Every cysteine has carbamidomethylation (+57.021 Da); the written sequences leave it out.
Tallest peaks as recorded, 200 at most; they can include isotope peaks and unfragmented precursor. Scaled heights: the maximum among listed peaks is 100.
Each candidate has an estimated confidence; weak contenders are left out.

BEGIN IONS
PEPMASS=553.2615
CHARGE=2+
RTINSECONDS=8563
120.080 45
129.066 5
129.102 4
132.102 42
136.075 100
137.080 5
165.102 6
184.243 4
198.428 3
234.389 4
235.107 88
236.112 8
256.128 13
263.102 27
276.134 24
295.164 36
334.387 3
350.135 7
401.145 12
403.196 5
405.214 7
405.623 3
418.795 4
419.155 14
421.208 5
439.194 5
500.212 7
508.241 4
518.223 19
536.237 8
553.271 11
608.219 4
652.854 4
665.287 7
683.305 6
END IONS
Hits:
* DFSSVFQYL: very high
Modifications: none
Chemical formula: C53H72N10O16
Mass error: -3.9 ppm
Explained intensity: 83%
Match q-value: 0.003
Neutral mass: 1104.508 Da
Peptide ends: one end was not made by the enzyme
Stretches of unproven order: D1-F2, S4-V5
What each peak is:
mz,ion
136.075,imm. Y
235.107,a2
120.080,imm. F
132.102,y1
295.164,y2
263.102,b2
276.134,int FQ
518.223,b5-H2O
419.155,b4-H2O
536.237,b5
236.112,a2 isotope
350.135,b3
405.214,y3-H2O
665.287,b6-H2O
683.305,b6
421.208,int FSSV
137.080,imm. Y isotope
508.241,a5

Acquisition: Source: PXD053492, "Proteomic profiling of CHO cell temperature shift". Source organism: Cricetulus griseus. Conditions of this sample: strain: CHO-K1 (monoclonal antibody producing); material: cells; medium: SFM-II; treatment: temperature shift to 31 °C. Proteolysis was carried out with trypsin. Mass spectrometer: Orbitrap Eclipse. Fragmentation method: HCD.